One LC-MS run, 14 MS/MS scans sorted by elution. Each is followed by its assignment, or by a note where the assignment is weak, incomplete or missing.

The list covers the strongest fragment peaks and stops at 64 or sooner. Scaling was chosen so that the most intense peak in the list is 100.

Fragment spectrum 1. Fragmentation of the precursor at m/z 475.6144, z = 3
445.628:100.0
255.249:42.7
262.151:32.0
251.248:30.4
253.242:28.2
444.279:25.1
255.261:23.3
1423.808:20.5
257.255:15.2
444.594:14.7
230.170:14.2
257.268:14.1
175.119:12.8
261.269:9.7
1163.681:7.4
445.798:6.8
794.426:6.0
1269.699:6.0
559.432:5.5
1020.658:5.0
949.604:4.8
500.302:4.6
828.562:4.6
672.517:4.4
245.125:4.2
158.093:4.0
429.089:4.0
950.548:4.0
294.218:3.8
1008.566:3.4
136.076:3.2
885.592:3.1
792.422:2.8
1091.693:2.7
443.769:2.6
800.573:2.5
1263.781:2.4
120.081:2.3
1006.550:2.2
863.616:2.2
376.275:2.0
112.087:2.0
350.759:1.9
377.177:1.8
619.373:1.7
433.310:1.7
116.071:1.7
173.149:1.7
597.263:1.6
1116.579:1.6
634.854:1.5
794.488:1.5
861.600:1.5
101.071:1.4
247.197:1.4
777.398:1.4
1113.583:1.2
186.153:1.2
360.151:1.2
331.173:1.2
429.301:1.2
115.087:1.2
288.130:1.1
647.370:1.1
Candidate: [TMT6plex]-K[TMT6plex]LQGYN[Deamidated]SR
Posterior probability: 0.99
Chemical formula: C57[13C]8H107N15[15N]2O18
Explained intensity: 21%
Identified fragments: 101.071 imm Q, 112.087 imm R-NH3, 136.076 imm Y, 158.093 y1-NH3, 175.119 y1, 230.170 whole tag, 245.125 y2-NH3, 262.151 y2, 294.218 b1++, 350.759 b2++, 360.151 y3-NH3, 377.177 y3, 559.432 a1, 597.263 y5, 672.517 a2, 800.573 a3, 828.562 b3, 885.592 b4, 1163.681 b6

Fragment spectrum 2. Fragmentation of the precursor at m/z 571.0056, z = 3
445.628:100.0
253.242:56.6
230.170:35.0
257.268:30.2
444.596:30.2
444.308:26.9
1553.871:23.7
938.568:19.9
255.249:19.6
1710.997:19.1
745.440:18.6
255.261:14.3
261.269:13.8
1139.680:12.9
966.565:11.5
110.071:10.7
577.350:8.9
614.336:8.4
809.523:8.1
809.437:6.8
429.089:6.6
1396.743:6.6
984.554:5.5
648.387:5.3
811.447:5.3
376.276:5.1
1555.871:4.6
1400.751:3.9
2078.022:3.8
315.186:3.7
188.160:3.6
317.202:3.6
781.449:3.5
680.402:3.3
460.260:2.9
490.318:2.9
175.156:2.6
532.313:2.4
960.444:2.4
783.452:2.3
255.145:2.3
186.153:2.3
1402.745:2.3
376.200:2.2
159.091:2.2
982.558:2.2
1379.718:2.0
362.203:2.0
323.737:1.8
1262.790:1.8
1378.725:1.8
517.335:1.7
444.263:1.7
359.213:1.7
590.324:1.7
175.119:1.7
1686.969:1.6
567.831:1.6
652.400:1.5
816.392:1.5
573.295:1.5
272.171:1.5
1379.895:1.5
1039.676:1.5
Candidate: [TMT6plex]-SK[TMT6plex]YEPASNK[TMT6plex]
Posterior probability: 0.90
Chemical formula: C68[13C]12H130N15[15N]3O22
Explained intensity: 24%
Identified fragments: 230.170 whole tag, 317.202 b1, 376.276 y1, 490.318 y2, 532.313 b5++, 567.831 b6++, 577.350 y3, 648.387 y4, 745.440 y5, 809.523 a3, 938.568 a4, 966.565 b4, 1710.997 prec

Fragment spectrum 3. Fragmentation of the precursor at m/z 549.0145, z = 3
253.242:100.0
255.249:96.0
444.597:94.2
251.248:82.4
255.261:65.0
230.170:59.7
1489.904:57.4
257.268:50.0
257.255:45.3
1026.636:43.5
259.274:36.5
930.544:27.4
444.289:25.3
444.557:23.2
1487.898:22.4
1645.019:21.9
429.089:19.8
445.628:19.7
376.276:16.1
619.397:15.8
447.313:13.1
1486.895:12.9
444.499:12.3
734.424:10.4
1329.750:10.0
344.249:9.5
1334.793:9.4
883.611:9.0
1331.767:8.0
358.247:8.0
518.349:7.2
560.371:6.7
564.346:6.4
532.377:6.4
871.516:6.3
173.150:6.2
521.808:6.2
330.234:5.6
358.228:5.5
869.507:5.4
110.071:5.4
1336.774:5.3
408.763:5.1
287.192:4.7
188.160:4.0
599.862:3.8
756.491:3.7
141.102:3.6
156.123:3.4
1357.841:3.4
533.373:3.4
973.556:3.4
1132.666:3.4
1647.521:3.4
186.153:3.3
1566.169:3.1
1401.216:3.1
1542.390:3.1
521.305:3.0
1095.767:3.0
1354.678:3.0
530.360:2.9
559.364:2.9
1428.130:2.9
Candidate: [TMT6plex]-GAK[TMT6plex]PVDTAAK[TMT6plex]
Posterior probability: 0.90
Chemical formula: C65[13C]12H132N15[15N]3O20
Explained intensity: 21%
Identified fragments: 230.170 whole tag, 287.192 b1, 330.234 a2, 358.228 b2, 358.247 b3++, 376.276 y1, 447.313 y2, 518.349 y3, 564.346 b7++, 599.862 b8++, 619.397 y4, 734.424 y5, 930.544 y7, 1026.636 b6, 1645.019 prec

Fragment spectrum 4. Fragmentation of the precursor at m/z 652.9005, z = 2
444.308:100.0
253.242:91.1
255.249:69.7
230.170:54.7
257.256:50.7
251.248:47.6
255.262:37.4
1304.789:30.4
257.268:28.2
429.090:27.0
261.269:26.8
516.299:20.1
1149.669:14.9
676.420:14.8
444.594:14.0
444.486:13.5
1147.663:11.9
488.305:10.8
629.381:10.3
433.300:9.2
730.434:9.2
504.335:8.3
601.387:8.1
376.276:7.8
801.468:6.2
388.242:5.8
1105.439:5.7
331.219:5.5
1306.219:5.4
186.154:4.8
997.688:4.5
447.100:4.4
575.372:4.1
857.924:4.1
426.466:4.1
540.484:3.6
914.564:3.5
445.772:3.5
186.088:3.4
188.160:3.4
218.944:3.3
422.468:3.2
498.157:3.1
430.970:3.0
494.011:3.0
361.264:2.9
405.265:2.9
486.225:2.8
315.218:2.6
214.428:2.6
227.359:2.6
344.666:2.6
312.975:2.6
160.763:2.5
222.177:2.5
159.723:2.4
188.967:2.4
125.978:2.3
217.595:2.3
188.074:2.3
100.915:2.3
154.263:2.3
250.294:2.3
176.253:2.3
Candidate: [TMT6plex]-TGQITAAGK[TMT6plex]
Posterior probability: 0.90
Chemical formula: C51[13C]8H103N13[15N]2O17
Explained intensity: 24%
Identified fragments: 230.170 whole tag, 331.219 b1, 376.276 y1, 388.242 b2, 433.300 y2, 488.305 a3, 504.335 y3, 516.299 b3, 575.372 y4, 601.387 a4, 629.381 b4, 676.420 y5, 730.434 b5, 801.468 b6, 1304.789 prec

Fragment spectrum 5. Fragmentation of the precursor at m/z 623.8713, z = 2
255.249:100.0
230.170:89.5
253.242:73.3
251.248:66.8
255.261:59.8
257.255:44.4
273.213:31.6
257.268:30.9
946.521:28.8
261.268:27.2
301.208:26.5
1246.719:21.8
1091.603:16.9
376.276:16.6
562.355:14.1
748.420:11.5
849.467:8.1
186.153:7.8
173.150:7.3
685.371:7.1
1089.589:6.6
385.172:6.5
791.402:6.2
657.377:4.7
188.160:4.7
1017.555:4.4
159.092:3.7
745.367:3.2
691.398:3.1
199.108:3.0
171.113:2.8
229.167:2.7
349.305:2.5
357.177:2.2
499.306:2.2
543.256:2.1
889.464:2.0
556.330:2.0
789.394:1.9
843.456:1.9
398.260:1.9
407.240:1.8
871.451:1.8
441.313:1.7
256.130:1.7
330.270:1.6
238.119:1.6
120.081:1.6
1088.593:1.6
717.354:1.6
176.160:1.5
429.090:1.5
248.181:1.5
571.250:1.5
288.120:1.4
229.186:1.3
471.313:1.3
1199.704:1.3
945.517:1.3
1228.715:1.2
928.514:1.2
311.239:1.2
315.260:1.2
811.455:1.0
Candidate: [TMT6plex]-APTGEWK[TMT6plex]
Posterior probability: 0.90
Chemical formula: C52[13C]8H93N11[15N]2O15
Explained intensity: 37%
Identified fragments: 159.092 imm W, 230.170 whole tag, 238.119 internal PTG-H2O, 256.130 internal PTG, 273.213 a1, 288.120 internal TGE, 301.208 b1, 376.276 y1, 385.172 internal PTGE, 398.260 b2, 471.313 a3, 499.306 b3, 556.330 b4, 562.355 y2, 571.250 internal PTGEW, 657.377 a5, 685.371 b5, 691.398 y3, 748.420 y4, 843.456 a6, 849.467 y5, 871.451 b6, 928.514 y6-H2O, 946.521 y6, 1246.719 prec

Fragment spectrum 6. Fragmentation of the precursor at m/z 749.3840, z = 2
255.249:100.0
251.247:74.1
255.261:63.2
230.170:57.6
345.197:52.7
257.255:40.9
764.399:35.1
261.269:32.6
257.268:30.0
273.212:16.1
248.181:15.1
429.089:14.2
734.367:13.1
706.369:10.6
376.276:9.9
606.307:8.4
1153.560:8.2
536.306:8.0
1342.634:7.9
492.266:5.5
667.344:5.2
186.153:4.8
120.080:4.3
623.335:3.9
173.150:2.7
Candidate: [TMT6plex]-N[Deamidated]FNQPMC[Carbamidomethyl]K[TMT6plex]
Posterior probability: 0.99
Chemical formula: C59[13C]8H106N14[15N]2O18S2
Explained intensity: 35%
Identified fragments: 120.080 imm F, 230.170 whole tag, 345.197 b1, 376.276 y1, 492.266 b2, 536.306 y2, 606.307 b3, 667.344 y3, 706.369 a4, 734.367 b4, 764.399 y4, 1153.560 y7

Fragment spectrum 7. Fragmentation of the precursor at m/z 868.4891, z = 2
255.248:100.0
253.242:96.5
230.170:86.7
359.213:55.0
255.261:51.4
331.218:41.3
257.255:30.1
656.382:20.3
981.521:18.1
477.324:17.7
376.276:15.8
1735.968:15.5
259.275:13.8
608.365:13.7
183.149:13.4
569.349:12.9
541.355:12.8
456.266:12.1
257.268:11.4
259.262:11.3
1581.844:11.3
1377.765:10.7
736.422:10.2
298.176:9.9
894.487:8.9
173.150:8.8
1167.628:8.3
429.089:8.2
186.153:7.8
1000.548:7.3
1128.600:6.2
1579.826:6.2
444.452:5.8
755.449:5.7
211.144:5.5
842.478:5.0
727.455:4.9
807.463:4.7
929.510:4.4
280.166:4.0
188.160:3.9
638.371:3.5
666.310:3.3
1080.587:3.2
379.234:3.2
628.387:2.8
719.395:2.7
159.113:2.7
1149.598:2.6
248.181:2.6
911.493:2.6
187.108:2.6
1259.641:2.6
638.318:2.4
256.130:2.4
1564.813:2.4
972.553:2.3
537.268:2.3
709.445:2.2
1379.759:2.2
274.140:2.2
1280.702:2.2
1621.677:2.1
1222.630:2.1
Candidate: [TMT6plex]-EPISVSSAQMTK[TMT6plex]
Posterior probability: 0.75
Identified fragments: 230.170 whole tag, 256.130 internal SVS-H2O, 274.140 internal SVS, 280.166 internal PIS-H2O, 298.176 internal PIS, 331.218 a1, 359.213 b1, 376.276 y1, 456.266 b2, 477.324 y2, 541.355 a3, 569.349 b3, 608.365 y3, 628.387 a4, 638.371 b4-H2O, 656.382 b4, 719.395 y4-NH3, 727.455 a5, 736.422 y4, 755.449 b5, 807.463 y5, 842.478 b6, 894.487 y6, 911.493 b7-H2O, 929.510 b7, 972.553 a8, 981.521 y7, 1000.548 b8, 1080.587 y8, 1128.600 b9, 1149.598 y9-H2O, 1167.628 y9, 1259.641 b10, 1280.702 y10, 1377.765 y11, 1735.968 prec

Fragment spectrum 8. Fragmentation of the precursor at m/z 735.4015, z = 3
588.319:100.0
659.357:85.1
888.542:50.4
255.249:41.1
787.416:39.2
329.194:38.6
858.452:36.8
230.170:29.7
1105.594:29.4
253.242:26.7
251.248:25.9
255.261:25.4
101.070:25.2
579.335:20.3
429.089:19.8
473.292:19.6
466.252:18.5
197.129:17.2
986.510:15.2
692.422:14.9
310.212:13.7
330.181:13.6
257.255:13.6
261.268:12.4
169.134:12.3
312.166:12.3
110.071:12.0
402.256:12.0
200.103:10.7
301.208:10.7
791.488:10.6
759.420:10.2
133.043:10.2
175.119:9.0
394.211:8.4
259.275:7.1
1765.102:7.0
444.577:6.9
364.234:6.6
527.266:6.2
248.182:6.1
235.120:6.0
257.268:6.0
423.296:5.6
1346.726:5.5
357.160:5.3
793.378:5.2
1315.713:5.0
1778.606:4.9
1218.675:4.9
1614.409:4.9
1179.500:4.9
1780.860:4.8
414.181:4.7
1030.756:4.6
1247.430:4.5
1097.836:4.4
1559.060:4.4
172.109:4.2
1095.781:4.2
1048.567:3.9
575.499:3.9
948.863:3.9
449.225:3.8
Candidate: [TMT6plex]-ATAN[Deamidated]AQAQLGC[Carbamidomethyl]PVIIHPGR
Posterior probability: 0.99
Chemical formula: C92[13C]4H159N28[15N]O28S
Explained intensity: 71%
Identified fragments: 101.070 imm Q, 110.071 imm H, 133.043 imm C(cam), 169.134 internal PV-CO, 172.109 internal AQ-CO, 175.119 y1, 197.129 internal PV, 200.103 internal AQ, 230.170 whole tag, 235.120 internal HP, 301.208 b1, 310.212 internal PVI, 312.166 y3-NH3, 329.194 y3, 357.160 internal C[Carbamidomethyl]PV, 364.234 internal IIH, 402.256 b2, 414.181 internal GC[Carbamidomethyl]PV, 423.296 internal PVII, 449.225 y4-NH3, 466.252 y4, 473.292 b3, 579.335 y5, 588.319 b4, 659.357 b5, 692.422 y6, 759.420 a6, 787.416 b6, 791.488 y7, 858.452 b7, 888.542 y8, 986.510 b8, 1048.567 y9, 1105.594 y10, 1218.675 y11, 1346.726 y12

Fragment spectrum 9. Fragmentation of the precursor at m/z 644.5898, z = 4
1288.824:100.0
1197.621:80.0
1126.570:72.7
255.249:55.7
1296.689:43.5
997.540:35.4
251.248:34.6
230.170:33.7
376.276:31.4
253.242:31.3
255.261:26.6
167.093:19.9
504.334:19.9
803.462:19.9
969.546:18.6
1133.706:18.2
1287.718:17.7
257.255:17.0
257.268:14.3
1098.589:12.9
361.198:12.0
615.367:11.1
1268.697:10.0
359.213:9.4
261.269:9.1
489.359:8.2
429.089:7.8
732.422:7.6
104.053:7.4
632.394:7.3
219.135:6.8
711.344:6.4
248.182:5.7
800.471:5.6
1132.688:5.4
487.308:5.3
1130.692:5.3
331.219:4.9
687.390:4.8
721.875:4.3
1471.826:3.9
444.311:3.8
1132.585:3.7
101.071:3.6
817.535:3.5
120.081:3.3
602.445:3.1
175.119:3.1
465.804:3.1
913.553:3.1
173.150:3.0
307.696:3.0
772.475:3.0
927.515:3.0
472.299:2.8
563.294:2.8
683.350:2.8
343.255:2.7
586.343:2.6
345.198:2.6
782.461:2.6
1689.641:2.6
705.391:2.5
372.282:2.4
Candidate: [TMT6plex]-LFNQAH[Carbamidomethyl]EAVLNSSDMQQK[TMT6plex]
Posterior probability: 0.75
Identified fragments: 101.071 imm Q, 104.053 imm M, 120.081 imm F, 230.170 whole tag, 343.255 b1, 376.276 y1, 487.308 y2-NH3, 504.334 y2, 615.367 y3-NH3, 632.394 y3, 705.391 b10++, 732.422 b4, 803.462 b5, 969.546 a6, 997.540 b6, 1197.621 b8, 1268.697 a9, 1296.689 b9

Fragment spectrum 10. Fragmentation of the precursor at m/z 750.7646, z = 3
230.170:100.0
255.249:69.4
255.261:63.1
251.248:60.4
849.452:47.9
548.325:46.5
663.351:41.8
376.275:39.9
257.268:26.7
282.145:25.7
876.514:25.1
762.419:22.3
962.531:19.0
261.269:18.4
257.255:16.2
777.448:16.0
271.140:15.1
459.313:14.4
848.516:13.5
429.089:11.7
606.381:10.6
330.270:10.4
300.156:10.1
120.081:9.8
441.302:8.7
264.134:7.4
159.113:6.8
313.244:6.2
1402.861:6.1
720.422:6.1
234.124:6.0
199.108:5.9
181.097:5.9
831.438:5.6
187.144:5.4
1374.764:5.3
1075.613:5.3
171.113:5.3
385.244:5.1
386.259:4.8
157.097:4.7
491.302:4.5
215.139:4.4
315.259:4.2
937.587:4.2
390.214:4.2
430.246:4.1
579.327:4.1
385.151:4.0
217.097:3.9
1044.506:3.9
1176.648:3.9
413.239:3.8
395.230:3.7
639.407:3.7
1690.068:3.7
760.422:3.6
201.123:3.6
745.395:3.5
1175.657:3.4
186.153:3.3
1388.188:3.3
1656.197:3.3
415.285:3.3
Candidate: VGNFTK[TMT6plex]PTTIISVDGDK[TMT6plex]
Posterior probability: 0.99
Chemical formula: C95[13C]8H170N22[15N]2O31
Explained intensity: 52%
Identified fragments: 120.081 imm F, 157.097 b2, 230.170 whole tag, 271.140 b3, 282.145 internal PTT-H2O, 300.156 internal PTT, 376.275 y1, 413.239 internal PTTI, 430.246 b6-NH3++, 491.302 y2, 548.325 y3, 579.327 b9-H2O++, 606.381 internal FTK[TMT6plex], 663.351 y4, 720.422 internal NFTK[TMT6plex], 745.395 y5-NH3, 762.419 y5, 831.438 y6-H2O, 848.516 a6, 849.452 y6, 876.514 b6, 962.531 y7, 1075.613 y8, 1175.657 b9, 1374.764 y11

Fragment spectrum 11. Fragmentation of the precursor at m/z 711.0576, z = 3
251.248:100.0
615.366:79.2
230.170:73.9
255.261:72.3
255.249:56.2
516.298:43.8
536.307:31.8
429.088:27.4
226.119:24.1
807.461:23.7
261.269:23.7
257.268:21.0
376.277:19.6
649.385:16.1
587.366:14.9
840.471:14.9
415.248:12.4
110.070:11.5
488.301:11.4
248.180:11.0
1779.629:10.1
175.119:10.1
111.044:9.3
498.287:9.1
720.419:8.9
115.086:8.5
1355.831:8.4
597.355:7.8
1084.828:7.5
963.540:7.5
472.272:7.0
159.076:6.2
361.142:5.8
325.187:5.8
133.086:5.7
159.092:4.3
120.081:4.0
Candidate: [TMT6plex]-GQTVPQVNN[Deamidated]GVSALC[Carbamidomethyl]K[TMT6plex]
Posterior probability: 0.75
Other possibilities: [TMT6plex]-GQTVPQVN[Deamidated]NGVSALC[Carbamidomethyl]K[TMT6plex] (0.10)
Identified fragments, taking the likeliest candidate: 230.170 whole tag, 325.187 internal VPQ, 376.277 y1, 415.248 b2, 488.301 a3, 498.287 b3-H2O, 516.298 b3, 536.307 y2, 587.366 a4, 597.355 b4-H2O, 615.366 b4, 649.385 y3, 720.419 y4, 807.461 y5, 840.471 b6, 963.540 y7

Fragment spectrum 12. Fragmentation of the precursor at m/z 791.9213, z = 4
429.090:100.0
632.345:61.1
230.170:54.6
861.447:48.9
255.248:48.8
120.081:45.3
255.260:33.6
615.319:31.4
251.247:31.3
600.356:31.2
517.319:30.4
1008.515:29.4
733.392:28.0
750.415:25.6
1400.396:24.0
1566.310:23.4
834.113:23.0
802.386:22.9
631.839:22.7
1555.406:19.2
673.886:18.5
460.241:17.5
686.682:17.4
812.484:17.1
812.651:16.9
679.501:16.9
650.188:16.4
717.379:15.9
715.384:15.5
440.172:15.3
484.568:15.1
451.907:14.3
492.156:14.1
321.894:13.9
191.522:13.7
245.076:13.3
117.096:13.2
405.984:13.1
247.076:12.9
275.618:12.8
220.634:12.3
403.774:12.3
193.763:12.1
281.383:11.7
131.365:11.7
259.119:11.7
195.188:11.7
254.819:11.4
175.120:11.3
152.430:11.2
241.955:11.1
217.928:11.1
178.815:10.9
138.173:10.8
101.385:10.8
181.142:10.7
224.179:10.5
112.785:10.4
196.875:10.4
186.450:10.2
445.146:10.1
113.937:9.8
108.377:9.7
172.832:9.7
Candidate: [TMT6plex]-STVDTQFIDENPELFNLK[TMT6plex]PTQNR
Posterior probability: 0.90
Chemical formula: C134[13C]8H224N34[15N]2O45
Explained intensity: 31%
Identified fragments: 120.081 imm F, 175.120 y1, 230.170 whole tag, 517.319 b3, 600.356 y8++, 615.319 y5, 632.345 b4, 673.886 y9++, 715.384 b5-H2O, 733.392 b5, 861.447 b6, 1008.515 b7

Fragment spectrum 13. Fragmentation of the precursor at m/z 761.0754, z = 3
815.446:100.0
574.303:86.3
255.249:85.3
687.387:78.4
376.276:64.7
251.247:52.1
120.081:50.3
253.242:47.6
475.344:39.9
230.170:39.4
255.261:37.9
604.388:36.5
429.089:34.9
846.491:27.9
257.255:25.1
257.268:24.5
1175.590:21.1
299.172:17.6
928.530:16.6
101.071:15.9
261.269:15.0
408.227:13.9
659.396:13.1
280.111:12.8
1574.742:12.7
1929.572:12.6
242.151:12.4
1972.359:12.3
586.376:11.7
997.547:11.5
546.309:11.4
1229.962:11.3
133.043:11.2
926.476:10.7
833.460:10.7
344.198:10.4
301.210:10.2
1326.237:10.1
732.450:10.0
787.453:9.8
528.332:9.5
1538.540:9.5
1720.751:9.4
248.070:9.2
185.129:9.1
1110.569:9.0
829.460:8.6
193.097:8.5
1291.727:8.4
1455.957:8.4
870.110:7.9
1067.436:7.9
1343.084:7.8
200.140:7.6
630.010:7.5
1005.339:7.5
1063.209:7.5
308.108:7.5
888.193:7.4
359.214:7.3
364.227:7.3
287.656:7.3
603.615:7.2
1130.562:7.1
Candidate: [TMT6plex]-ESQLQLSC[Carbamidomethyl]FINQEVK[TMT6plex]
Posterior probability: 0.90
Chemical formula: C94[13C]8H167N23[15N]2O31S
Explained intensity: 54%
Identified fragments: 101.071 imm Q, 120.081 imm F, 133.043 imm C(cam), 230.170 whole tag, 242.151 internal QL, 248.070 internal SC[Carbamidomethyl], 280.111 internal C[Carbamidomethyl]F-CO, 308.108 internal C[Carbamidomethyl]F, 359.214 b1, 376.276 y1, 475.344 y2, 546.309 a3, 574.303 b3, 586.376 y3-H2O, 604.388 y3, 659.396 a4, 687.387 b4, 732.450 y4, 787.453 a5, 815.446 b5, 829.460 y5-NH3, 846.491 y5, 928.530 b6, 997.547 b7-H2O, 1175.590 b8

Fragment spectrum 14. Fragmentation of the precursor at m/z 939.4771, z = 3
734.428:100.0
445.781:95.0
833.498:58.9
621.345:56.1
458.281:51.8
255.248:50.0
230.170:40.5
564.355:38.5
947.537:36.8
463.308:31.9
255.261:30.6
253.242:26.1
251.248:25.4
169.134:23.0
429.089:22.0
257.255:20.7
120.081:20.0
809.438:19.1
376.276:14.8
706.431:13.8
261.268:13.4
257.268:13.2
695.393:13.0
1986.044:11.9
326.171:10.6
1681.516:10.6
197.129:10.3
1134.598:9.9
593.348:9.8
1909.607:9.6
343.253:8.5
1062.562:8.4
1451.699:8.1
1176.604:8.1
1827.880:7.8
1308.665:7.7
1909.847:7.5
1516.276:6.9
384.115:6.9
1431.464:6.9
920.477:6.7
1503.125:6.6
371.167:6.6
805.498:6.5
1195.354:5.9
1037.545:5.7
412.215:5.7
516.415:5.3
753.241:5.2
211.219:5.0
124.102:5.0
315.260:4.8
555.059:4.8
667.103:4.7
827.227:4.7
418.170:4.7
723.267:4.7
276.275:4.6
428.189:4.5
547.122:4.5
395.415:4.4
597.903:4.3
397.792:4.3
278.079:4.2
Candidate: [TMT6plex]-IDYLVNN[Deamidated]GGGQFSSPVENMTSK[TMT6plex]
Posterior probability: 0.90
Chemical formula: C117[13C]8H196N28[15N]2O41S
Explained intensity: 57%
Identified fragments: 120.081 imm F, 169.134 internal PV-CO, 197.129 internal PV, 230.170 whole tag, 315.260 a1, 326.171 internal PVE, 343.253 b1, 376.276 y1, 458.281 b2, 463.308 y2, 564.355 y3, 593.348 a3, 621.345 b3, 695.393 y4, 706.431 a4, 734.428 b4, 805.498 a5, 809.438 y5, 833.498 b5, 920.477 y6-H2O, 947.537 b6, 1037.545 y7, 1062.562 b7, 1134.598 y8, 1176.604 b9, 1308.665 y10

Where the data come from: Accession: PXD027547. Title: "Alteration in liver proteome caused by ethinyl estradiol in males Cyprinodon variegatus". Species sampled: Cyprinodon variegatus. Recorded for this sample: run type: fraction series; material: liver; sex: male; TMT mix: 5 ethinyl estradiol 100 ng/L pools and 5 solvent control (DMSO) pools; time: 7 days exposure. Protease used: trypsin. Tandem mass spectra were obtained on LTQ Orbitrap Elite.